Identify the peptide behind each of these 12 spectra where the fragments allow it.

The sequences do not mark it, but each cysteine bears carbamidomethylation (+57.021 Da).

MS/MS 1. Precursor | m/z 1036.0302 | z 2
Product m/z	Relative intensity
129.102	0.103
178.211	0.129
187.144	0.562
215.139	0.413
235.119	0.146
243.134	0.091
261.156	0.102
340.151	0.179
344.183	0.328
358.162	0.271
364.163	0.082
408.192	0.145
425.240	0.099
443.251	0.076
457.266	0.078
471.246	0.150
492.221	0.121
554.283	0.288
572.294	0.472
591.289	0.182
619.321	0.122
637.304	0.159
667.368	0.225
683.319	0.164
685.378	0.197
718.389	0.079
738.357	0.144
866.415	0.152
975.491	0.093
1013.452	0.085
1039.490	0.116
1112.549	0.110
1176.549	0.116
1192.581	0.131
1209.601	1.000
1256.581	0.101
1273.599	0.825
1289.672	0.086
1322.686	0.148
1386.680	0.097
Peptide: TIELDLLPHEQVFQM(ox)NK
Match confidence: 0.99
Monoisotopic mass: 2070.0456 Da | Backbone bonds with an ion: 12 of 16 | Precursor neutral mass: 2070.046 Da
Peak assignments:
- 129.102: y1-H2O
- 187.144: a2
- 215.139: b2
- 235.119: PH internal
- 243.134: IE internal
- 261.156: y2
- 340.151: ELD-H2O internal
- 344.183: b3
- 358.162: ELD internal
- 364.163: PHE internal
- 408.192: y3
- 457.266: b4
- 471.246: IELD internal
- 492.221: PHEQ internal
- 554.283: b5-H2O
- 572.294: b5
- 591.289: PHEQV internal
- 619.321: y5-CH4SO
- 637.304: y10^2
- 667.368: b6-H2O
- 683.319: y5
- 685.378: b6
- 718.389: y6-CH4SO
- 738.357: PHEQVF internal
- 975.491: y8-CH4SO
- 1039.490: y8
- 1112.549: y9-CH4SO
- 1176.549: y9
- 1209.601: y10-CH4SO
- 1256.581: y10-NH3
- 1273.599: y10
- 1289.672: b11
- 1322.686: y11-CH4SO
- 1386.680: y11

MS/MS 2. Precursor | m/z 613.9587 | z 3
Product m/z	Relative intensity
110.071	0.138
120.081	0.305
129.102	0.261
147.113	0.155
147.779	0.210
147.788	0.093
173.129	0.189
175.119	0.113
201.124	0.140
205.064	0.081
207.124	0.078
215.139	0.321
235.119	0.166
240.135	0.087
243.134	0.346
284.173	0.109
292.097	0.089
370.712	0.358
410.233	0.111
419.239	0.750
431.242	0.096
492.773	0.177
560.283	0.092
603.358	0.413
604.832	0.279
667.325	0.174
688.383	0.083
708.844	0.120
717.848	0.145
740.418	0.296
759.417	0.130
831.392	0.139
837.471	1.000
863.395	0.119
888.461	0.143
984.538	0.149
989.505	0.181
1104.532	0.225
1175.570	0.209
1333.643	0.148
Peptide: ISGM(ox)TGTADTEAKEFHK picked at isotope +1
Match confidence: 0.99
Monoisotopic mass: 1837.8516 Da | Backbone bonds with an ion: 14 of 16 | Precursor neutral mass: 1838.854 Da (M+1 peak)
Peak assignments:
- 110.071: imm H
- 120.081: imm F
- 129.102: y1-H2O
- 147.113: y1
- 173.129: a2
- 201.124: b2
- 240.135: b3-H2O
- 284.173: y2
- 292.097: SGM(ox) internal
- 431.242: y3
- 560.283: y4
- 667.325: y12^2
- 688.383: y5
- 708.844: y13-H2O^2
- 717.848: y13^2
- 759.417: y6
- 831.392: y16-CH4SO^2
- 863.395: y16^2
- 888.461: y7
- 989.505: y8
- 1104.532: y9
- 1175.570: y10
- 1333.643: y12

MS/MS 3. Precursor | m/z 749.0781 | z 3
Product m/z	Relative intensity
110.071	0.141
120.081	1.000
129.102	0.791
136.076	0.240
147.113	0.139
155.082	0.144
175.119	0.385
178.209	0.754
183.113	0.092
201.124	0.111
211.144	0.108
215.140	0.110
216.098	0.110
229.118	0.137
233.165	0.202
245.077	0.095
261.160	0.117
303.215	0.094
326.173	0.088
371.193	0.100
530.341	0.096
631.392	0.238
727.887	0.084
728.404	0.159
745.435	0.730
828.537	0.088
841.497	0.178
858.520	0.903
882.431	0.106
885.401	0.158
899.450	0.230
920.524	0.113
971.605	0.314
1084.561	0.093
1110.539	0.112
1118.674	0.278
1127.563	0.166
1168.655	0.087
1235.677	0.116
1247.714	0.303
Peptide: unassigned
Precursor neutral mass: 2244.212 Da

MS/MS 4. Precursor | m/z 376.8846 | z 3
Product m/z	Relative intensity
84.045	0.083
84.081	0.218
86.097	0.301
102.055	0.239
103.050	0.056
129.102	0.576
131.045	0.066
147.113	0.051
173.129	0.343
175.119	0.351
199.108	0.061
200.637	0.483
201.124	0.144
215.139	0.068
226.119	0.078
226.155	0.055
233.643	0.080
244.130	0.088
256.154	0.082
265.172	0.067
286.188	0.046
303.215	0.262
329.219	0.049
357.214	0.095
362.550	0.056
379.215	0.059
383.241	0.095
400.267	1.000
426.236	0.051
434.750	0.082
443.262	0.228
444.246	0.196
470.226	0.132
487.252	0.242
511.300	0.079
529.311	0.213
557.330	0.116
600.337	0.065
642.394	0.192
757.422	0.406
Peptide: (ac)-SLKDIEPKR picked at isotope +1
Match confidence: 0.90
Monoisotopic mass: 1126.6346 Da | Backbone bonds with an ion: 7 of 8 | Precursor neutral mass: 1127.632 Da (M+1 peak)
Peak assignments:
- 84.045: imm E-H2O
- 84.081: imm K-NH3
- 86.097: imm L/I
- 102.055: a1
- 175.119: y1
- 200.637: y3^2
- 215.139: a2
- 226.155: PK internal
- 244.130: KD internal
- 256.154: y4-H2O^2
- 286.188: y2-NH3
- 303.215: y2
- 357.214: LKD internal
- 379.215: y6^2
- 383.241: y3-NH3
- 400.267: y3
- 434.750: y7-NH3^2
- 443.262: y7^2
- 511.300: y4-H2O
- 529.311: y4
- 642.394: y5
- 757.422: y6

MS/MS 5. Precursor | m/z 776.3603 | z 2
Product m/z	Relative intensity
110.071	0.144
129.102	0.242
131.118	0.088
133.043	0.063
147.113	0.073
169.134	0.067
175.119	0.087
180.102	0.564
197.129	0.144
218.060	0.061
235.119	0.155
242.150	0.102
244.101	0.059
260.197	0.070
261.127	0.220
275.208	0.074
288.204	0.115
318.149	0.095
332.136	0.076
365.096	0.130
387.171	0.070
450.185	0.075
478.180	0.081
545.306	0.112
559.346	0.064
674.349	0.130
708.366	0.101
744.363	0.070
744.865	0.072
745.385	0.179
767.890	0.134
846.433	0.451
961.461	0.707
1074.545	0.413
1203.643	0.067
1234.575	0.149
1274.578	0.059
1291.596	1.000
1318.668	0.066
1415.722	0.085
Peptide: IM(ox)GCIDTAEQEIR
Match confidence: 0.99
Monoisotopic mass: 1550.7069 Da | Backbone bonds with an ion: 10 of 12 | Precursor neutral mass: 1550.706 Da
Peak assignments:
- 133.043: imm C(cam)
- 175.119: y1
- 197.129: b2-CH4SO
- 218.060: GC internal
- 261.127: b2
- 288.204: y2
- 318.149: b3
- 365.096: M(ox)GC internal
- 450.185: a4
- 478.180: b4
- 545.306: y4
- 674.349: y5
- 744.363: p-CH4SO^2
- 744.865: p-CH4SO^2 isotope
- 745.385: y6
- 846.433: y7
- 961.461: y8
- 1074.545: y9
- 1234.575: y10
- 1274.578: y11-NH3
- 1291.596: y11

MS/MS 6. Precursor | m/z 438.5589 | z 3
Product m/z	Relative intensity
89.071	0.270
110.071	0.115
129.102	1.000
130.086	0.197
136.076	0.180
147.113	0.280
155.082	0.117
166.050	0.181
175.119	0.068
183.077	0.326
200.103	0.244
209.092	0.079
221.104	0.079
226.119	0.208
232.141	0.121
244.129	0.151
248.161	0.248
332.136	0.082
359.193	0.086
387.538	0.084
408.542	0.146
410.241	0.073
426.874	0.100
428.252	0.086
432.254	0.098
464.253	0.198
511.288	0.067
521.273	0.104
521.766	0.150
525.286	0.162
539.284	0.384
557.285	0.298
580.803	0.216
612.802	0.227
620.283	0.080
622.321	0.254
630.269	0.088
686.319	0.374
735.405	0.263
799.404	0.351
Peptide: AQADKLM(ox)YQTK picked at isotope +1
Match confidence: 0.99
Monoisotopic mass: 1311.6493 Da | Backbone bonds with an ion: 8 of 10 | Precursor neutral mass: 1312.655 Da (M+1 peak)
Peak assignments:
- 129.102: y1-H2O
- 130.086: y1-NH3
- 136.076: imm Y
- 147.113: y1
- 183.077: b2-NH3
- 200.103: b2
- 244.129: DK internal
- 248.161: y2
- 359.193: y3-NH3
- 428.252: ADKL internal
- 432.254: y7-CH4SO^2
- 464.253: y7^2
- 521.273: y4-H2O
- 521.766: y8^2
- 525.286: y9-CH4SO^2
- 539.284: y4
- 557.285: y9^2
- 612.802: y10-NH3^2
- 622.321: y5-CH4SO
- 686.319: y5
- 735.405: y6-CH4SO
- 799.404: y6

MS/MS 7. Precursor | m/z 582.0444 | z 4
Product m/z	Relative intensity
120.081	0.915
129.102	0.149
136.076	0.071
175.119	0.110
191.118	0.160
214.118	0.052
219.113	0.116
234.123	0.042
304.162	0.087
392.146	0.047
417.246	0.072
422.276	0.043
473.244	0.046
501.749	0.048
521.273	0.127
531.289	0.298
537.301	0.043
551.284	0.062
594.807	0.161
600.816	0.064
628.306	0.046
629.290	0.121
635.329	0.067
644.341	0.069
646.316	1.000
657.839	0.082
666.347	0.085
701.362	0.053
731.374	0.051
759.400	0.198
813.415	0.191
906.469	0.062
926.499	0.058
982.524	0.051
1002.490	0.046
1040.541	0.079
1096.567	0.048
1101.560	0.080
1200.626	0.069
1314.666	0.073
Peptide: no confident match
Precursor neutral mass: 2324.148 Da

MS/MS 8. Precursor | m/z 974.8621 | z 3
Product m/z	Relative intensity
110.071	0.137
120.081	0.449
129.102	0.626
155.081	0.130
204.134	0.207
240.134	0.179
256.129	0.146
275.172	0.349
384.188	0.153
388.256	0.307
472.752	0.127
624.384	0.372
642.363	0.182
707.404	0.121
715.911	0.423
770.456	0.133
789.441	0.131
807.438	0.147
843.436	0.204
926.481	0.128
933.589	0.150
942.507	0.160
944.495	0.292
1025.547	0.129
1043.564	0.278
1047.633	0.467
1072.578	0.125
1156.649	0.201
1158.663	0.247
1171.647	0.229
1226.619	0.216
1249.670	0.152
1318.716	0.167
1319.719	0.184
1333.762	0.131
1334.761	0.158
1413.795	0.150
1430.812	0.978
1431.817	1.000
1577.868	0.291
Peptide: no peptide assigned
Precursor neutral mass: 2921.564 Da

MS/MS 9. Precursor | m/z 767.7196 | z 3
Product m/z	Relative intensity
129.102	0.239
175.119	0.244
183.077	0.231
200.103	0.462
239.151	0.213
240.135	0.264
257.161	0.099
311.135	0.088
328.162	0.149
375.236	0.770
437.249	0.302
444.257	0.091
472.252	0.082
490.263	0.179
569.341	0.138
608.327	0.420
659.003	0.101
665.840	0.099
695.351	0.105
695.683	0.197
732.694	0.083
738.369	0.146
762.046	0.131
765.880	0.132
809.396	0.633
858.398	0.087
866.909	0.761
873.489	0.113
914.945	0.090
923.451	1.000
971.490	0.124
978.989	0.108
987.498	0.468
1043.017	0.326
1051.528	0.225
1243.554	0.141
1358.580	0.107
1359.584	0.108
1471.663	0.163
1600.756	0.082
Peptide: AQQKLDSAEDNLDVQRN(deam)TVR
Match confidence: 0.98
Monoisotopic mass: 2300.1357 Da | Backbone bonds with an ion: 12 of 19 | Precursor neutral mass: 2300.137 Da
Peak assignments:
- 175.119: y1
- 183.077: b2-NH3
- 200.103: b2
- 257.161: y2-NH3
- 311.135: b3-NH3
- 328.162: b3
- 375.236: y3
- 437.249: y7^2
- 472.252: y4-H2O
- 490.263: y4
- 569.341: b5
- 608.327: y10^2
- 665.840: y11^2
- 762.046: p-NH3^3
- 765.880: y13^2
- 809.396: y14^2
- 858.398: y15-NH3^2
- 866.909: y15^2
- 873.489: y7
- 914.945: y16-NH3^2
- 923.451: y16^2
- 978.989: y17-NH3^2
- 987.498: y17^2
- 1043.017: y18-NH3^2
- 1051.528: y18^2
- 1600.756: y14-NH3

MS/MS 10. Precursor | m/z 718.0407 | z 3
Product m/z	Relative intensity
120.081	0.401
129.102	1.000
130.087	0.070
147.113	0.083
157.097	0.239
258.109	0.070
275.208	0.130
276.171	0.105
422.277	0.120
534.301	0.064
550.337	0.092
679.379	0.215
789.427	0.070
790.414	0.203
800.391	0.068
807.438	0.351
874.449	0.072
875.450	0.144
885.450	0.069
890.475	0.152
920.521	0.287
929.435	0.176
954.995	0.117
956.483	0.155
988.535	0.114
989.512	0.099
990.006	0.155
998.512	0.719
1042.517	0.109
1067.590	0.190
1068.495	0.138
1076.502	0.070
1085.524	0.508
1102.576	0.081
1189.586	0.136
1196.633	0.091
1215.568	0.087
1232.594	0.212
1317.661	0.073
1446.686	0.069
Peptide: (ac)-ISEGRPTTAEFLQEQFKK picked at isotope +1
Match confidence: 0.99
Monoisotopic mass: 2150.1008 Da | Backbone bonds with an ion: 12 of 17 | Precursor neutral mass: 2151.100 Da (M+1 peak)
Peak assignments:
- 120.081: imm F
- 129.102: y1-H2O
- 130.087: y1-NH3
- 147.113: y1
- 258.109: QE internal
- 275.208: y2
- 276.171: FK internal
- 422.277: y3
- 534.301: y8^2
- 550.337: y4
- 679.379: y5
- 789.427: y6-H2O
- 790.414: y6-NH3
- 807.438: y6
- 890.475: y15^2
- 920.521: y7
- 954.995: y16^2
- 989.512: y17-H2O^2
- 990.006: y17-NH3^2
- 998.512: y17^2
- 1067.590: y8
- 1196.633: y9

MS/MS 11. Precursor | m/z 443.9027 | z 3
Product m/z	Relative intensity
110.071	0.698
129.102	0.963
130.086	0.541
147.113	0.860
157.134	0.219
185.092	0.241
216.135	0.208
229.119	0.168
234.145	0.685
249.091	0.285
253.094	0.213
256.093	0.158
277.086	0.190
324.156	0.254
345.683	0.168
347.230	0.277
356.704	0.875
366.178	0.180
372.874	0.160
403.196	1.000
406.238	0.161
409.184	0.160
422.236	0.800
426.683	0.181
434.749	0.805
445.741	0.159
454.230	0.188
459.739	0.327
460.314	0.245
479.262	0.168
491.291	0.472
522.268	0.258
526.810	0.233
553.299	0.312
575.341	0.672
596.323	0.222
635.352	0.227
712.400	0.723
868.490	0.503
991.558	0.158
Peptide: M(ox)EALGVHDILSK picked at isotope +1
Match confidence: 0.99
Monoisotopic mass: 1327.6806 Da | Backbone bonds with an ion: 10 of 11 | Precursor neutral mass: 1328.686 Da (M+1 peak)
Peak assignments:
- 110.071: imm H
- 129.102: y1-H2O
- 130.086: y1-NH3
- 147.113: y1
- 216.135: y2-H2O
- 229.119: DI internal
- 234.145: y2
- 249.091: a2
- 253.094: HD internal
- 277.086: b2
- 347.230: y3
- 356.704: y6^2
- 366.178: HDI internal
- 406.238: y7^2
- 409.184: GVHD internal
- 422.236: p-CH4SO^3
- 434.749: y8^2
- 454.230: b5-CH4SO
- 460.314: y4
- 479.262: HDIL internal
- 491.291: y9^2
- 526.810: y10^2
- 553.299: b6-CH4SO
- 575.341: y5
- 712.400: y6
- 868.490: y8

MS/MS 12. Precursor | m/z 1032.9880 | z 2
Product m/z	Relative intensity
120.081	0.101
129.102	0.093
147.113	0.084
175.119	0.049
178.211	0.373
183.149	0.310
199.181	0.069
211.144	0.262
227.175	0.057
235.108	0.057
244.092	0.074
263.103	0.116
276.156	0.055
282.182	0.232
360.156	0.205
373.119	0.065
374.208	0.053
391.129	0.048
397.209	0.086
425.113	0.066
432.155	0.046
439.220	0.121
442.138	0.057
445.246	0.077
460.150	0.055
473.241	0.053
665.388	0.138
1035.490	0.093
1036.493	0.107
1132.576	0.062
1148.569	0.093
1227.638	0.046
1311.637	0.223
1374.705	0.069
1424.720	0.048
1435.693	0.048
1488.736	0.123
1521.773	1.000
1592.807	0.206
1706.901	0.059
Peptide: unassigned
Precursor neutral mass: 2063.961 Da

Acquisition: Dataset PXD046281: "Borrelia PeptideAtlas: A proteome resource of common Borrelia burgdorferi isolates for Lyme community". Source organism: Borreliella burgdorferi. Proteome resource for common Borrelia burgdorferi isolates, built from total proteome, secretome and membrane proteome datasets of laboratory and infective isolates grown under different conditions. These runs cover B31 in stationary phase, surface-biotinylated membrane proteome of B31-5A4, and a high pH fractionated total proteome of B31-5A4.